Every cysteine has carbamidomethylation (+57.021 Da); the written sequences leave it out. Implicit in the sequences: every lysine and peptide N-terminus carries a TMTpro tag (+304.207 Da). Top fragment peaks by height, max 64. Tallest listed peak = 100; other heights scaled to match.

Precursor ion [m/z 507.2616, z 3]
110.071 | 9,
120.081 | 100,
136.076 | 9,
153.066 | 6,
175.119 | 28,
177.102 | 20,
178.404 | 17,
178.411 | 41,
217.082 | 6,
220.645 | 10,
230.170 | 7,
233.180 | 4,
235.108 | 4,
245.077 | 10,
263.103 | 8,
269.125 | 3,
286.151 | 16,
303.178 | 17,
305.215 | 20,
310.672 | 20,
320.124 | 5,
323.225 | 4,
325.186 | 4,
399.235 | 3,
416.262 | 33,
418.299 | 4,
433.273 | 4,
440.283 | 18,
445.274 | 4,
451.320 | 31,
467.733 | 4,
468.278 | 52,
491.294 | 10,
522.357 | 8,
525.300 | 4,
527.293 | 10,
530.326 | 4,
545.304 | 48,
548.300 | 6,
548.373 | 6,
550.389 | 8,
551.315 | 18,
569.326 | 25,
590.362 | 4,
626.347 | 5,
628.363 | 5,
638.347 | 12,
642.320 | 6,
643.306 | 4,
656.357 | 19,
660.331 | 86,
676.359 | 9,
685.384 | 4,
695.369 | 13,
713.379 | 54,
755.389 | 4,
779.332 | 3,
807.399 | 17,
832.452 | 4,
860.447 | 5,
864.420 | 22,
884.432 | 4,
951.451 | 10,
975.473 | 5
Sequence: YTSGFDELQR [0.99]
Mods: only the fixed ones
Calculated monoisotopic mass: 1518.7639 Da
Precursor error: -0.6 ppm
Share of listed intensity explained: 72%
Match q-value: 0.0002
Protein match: Kunitz-type protease inhibitor 1 (SPINT1, O43278)
Location: 372-381
Organism: Homo sapiens
Measured neutral mass: 1518.763 Da
Marked peaks:
110.071 | 9 unassigned,
120.081 | 100 imm F,
136.076 | 9 imm Y,
153.066 | 6 unassigned,
175.119 | 28 y1,
177.102 | 20 unassigned,
178.404 | 17 unassigned,
178.411 | 41 unassigned,
217.082 | 6 internal DE-CO,
220.645 | 10 unassigned,
230.170 | 7 unassigned,
233.180 | 4 unassigned,
235.108 | 4 internal FD-CO,
245.077 | 10 internal DE,
263.103 | 8 internal FD,
269.125 | 3 unassigned,
286.151 | 16 y2-NH3,
303.178 | 17 y2,
305.215 | 20 intact tag,
310.672 | 20 unassigned,
320.124 | 5 internal GFD,
323.225 | 4 unassigned,
325.186 | 4 unassigned,
399.235 | 3 y3-NH3,
416.262 | 33 y3,
418.299 | 4 unassigned,
433.273 | 4 unassigned,
440.283 | 18 a1,
445.274 | 4 unassigned,
451.320 | 31 unassigned,
467.733 | 4 unassigned,
468.278 | 52 b1,
491.294 | 10 unassigned,
522.357 | 8 unassigned,
525.300 | 4 unassigned,
527.293 | 10 y4-H2O,
530.326 | 4 unassigned,
545.304 | 48 y4,
548.300 | 6 unassigned,
548.373 | 6 unassigned,
550.389 | 8 unassigned,
551.315 | 18 b2-H2O,
569.326 | 25 b2,
590.362 | 4 unassigned,
626.347 | 5 unassigned,
628.363 | 5 a3,
638.347 | 12 b3-H2O,
642.320 | 6 y5-H2O,
643.306 | 4 y5-NH3,
656.357 | 19 b3,
660.331 | 86 y5,
676.359 | 9 unassigned,
685.384 | 4 a4,
695.369 | 13 b4-H2O,
713.379 | 54 b4,
755.389 | 4 unassigned,
779.332 | 3 unassigned,
807.399 | 17 y6,
832.452 | 4 a5,
860.447 | 5 b5,
864.420 | 22 y7,
884.432 | 4 unassigned,
951.451 | 10 y8,
975.473 | 5 b6

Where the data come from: This sample is of Homo sapiens origin. Conditions of this sample: strain: HCT116; material: cell lysate; extract: soluble fraction after 48-58 °C heat gradient; multiplexed treatments: water control, O-acetyl-ADP-ribose, ADP-ribose, nicotinamide, NAD, AMP (1 mM each). The enzyme used for digestion was trypsin. Acquired on Orbitrap Fusion Lumos with HCD.